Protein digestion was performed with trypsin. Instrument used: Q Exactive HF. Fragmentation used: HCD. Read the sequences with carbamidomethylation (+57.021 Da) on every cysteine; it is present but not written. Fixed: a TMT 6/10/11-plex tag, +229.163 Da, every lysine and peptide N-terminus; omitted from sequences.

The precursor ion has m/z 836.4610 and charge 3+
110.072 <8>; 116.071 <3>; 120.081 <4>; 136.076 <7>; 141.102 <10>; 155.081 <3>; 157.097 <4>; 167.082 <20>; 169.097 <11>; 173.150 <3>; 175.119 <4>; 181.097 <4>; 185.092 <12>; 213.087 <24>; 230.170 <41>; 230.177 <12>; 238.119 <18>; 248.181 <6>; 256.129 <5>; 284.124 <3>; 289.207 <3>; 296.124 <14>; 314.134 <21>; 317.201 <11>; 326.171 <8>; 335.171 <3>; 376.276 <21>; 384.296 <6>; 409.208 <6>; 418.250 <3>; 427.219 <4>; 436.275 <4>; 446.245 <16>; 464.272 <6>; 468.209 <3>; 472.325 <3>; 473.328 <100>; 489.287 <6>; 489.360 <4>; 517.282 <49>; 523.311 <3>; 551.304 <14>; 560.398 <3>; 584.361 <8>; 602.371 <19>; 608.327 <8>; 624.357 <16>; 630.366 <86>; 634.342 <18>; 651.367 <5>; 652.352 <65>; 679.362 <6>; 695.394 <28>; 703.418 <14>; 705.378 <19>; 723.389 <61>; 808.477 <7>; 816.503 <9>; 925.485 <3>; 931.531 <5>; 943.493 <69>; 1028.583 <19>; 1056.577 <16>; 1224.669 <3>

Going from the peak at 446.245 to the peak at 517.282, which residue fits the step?
For a gap of 71.037, the match is alanine (A), with residue mass 71.037.

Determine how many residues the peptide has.
20 residues in total.

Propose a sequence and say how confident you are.
SEALPTDLPAPSAPDLTEPK
Conf.: 0.99

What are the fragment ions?
141.102: int. PA-CO, 157.097: int. PS-CO, 167.082: int. PS-H2O, 169.097: int. PA, 185.092: int. PS, 213.087: int. PD, 230.170: cleaved tag, 238.119: int. APS-H2O, 256.129: int. APS, 284.124: int. APD, 289.207: a1, 296.124: int. PTD-H2O, 314.134: int. PTD, 317.201: b1, 326.171: int. DLP, 376.276: y1, 418.250: a2, 427.219: int. LPTD, 446.245: b2, 468.209: int. PSAPD, 473.328: y2, 489.287: a3, 517.282: b3, 584.361: y3-H2O, 602.371: y3, 630.366: b4, 703.418: y4, 816.503: y5, 925.485: b7-H2O, 931.531: y6, 943.493: b7, 1028.583: y7, 1056.577: b8, 1224.669: b10